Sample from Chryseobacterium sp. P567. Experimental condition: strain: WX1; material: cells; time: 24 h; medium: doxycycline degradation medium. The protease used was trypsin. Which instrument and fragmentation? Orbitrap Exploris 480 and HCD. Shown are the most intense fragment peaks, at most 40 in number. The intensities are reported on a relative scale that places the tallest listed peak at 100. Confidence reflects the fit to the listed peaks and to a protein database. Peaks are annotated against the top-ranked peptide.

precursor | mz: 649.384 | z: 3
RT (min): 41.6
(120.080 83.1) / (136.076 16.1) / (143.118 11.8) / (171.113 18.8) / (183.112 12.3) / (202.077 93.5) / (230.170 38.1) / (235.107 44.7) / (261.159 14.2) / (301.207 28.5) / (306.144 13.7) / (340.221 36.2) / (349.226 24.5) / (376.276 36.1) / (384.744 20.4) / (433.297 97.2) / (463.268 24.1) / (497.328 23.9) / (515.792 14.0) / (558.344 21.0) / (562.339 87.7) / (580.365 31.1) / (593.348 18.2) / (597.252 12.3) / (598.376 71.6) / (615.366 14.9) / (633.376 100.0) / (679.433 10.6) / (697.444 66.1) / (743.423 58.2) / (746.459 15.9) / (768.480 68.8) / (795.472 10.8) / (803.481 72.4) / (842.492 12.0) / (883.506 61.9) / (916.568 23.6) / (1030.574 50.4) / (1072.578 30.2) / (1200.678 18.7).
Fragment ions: [(376.276, "y1"), (433.297, "y2"), (562.339, "y3"), (633.376, "y4"), (746.459, "y5"), (803.481, "y6"), (916.568, "y7"), (301.207, "b1"), (497.328, "b3"), (598.376, "b4"), (697.444, "b5"), (768.480, "b6"), (883.506, "b7"), (1030.574, "b8"), (1200.678, "b10"), (615.366, "y4-H2O"), (580.365, "b4-H2O"), (679.433, "b5-H2O"), (143.118, "VA-CO internal"), (171.113, "VA internal"), (261.159, "FI internal"), (120.080, "immonium F"), (230.170, "tag ion")]
Potential peptides:
1) (tmt)-APVTVAN(deam)FIGLAEGK(tmt)	0.99
Formula: C84[13C]8H150N18[15N]2O25 | Share of listed intensity explained: 69% | Backbone bonds with an ion: 13 of 14 | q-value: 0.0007 | Precursor neutral mass: 1945.130 Da